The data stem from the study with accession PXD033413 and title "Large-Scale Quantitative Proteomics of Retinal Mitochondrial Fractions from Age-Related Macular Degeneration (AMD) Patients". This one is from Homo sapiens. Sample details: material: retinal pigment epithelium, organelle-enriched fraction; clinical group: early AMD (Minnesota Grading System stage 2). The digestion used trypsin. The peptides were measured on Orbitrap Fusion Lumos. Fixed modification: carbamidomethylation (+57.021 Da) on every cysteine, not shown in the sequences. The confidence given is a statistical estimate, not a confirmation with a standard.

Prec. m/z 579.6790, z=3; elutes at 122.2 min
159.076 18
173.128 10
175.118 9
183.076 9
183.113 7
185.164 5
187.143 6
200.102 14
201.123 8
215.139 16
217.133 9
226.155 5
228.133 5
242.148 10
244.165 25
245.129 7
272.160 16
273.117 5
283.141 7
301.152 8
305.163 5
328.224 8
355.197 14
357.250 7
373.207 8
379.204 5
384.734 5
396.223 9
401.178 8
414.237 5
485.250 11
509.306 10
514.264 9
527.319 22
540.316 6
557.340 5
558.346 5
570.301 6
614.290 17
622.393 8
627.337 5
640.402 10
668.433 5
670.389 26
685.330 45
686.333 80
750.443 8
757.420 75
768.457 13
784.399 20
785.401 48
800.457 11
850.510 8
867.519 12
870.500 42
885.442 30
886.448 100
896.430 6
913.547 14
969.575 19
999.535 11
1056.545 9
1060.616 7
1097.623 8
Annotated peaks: 757.420: y7 | 870.500: y8 | 670.389: y6 | 244.165: y2 | 527.319: b5 | 969.575: y9 | 200.102: b2 | 768.457: b7 | 867.519: b8 | 509.306: b5-H2O | 640.402: b6 | 183.076: b2-NH3 | 396.223: b4-H2O | 328.224: int TLL | 401.178: int SGQQ | 750.443: b7-H2O | 301.152: b3 | 850.510: b8-NH3 | 622.393: b6-H2O | 1097.623: y10 | 283.141: b3-H2O | 357.250: y3 | 540.316: y10-H2O++ | 414.237: b4 | 273.117: int SGQ | 226.155: y2-H2O
Putative peptide: AQTLLIQVISGQQLPK
Conf.: almost certain
Could also be: -
PTMs: none | Molecular formula: C78H137N21O23 | Theoretical neutral mass: 1736.0196 Da | Bond coverage: 11 of 15 | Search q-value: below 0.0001 | Observed mass: 1736.015 Da | Stretches of unproven order: A1-Q2, G11-Q13, P15-K16